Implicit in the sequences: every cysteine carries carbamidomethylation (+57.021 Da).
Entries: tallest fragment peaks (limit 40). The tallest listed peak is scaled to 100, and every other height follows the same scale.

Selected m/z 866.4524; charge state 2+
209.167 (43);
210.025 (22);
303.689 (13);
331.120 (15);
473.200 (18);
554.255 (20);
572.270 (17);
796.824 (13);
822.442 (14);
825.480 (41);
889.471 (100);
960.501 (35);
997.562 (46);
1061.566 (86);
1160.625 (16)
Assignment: AAVSGDAVTAPM[Oxidation]QGTIVK (prob. 60%)
Precursor neutral mass: 1730.890 Da
Peak identities: y8+ 889.471, y10+ 1061.566, y10-CH4SO+ 997.562, y8-CH4SO+ 825.480, y9+ 960.501, b7-H2O+ 554.255, b7+ 572.270, y11+ 1160.625, internal SGDA 331.120

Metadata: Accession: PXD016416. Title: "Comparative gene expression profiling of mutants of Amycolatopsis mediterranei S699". Organism(s): Amycolatopsis mediterranei S699. The sample: material: cells. Proteins were proteolysed with trypsin. Spectra from Q Exactive.